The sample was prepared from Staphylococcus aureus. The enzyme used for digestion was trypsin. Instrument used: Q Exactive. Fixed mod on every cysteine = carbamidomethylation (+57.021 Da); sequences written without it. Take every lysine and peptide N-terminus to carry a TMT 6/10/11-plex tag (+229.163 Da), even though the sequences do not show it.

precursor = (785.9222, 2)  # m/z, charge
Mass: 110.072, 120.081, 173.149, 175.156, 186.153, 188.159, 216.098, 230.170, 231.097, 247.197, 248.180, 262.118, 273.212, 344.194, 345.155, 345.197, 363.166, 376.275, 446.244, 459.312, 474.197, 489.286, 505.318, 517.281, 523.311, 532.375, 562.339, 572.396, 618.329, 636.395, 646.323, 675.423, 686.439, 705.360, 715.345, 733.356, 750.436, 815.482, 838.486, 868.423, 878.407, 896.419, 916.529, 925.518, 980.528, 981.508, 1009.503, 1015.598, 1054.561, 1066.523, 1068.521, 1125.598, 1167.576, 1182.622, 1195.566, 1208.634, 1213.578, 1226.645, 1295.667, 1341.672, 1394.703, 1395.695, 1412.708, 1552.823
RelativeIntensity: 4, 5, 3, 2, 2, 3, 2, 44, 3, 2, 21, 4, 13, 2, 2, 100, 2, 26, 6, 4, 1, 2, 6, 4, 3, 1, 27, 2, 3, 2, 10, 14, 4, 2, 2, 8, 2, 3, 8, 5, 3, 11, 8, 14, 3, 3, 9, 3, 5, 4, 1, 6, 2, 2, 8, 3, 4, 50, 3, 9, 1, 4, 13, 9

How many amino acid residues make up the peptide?
Its length is 10 residues.

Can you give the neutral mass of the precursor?
Taking the proton mass 1.00728 off the m/z and then multiplying by 2 gives 1569.830 Da.

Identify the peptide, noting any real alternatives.
N(deam)TAESYLGEK
ID confidence: 0.99
Not ruled out: -

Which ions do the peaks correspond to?
230.170 [intact tag], 345.197 [b1], 376.275 [y1], 446.244 [b2], 489.286 [a3], 505.318 [y2], 517.281 [b3], 562.339 [y3], 618.329 [a4], 646.323 [b4], 675.423 [y4], 705.360 [a5], 715.345 [b5-H2O], 733.356 [b5], 838.486 [y5], 868.423 [a6], 878.407 [b6-H2O], 896.419 [b6], 925.518 [y6], 981.508 [a7], 1009.503 [b7], 1054.561 [y7], 1066.523 [b8], 1125.598 [y8], 1167.576 [a9], 1195.566 [b9], 1208.634 [y9-H2O], 1226.645 [y9]

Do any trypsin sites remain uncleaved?
None.

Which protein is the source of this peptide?
Chaperone protein DnaK (dnaK, P45554), residues 99 to 108.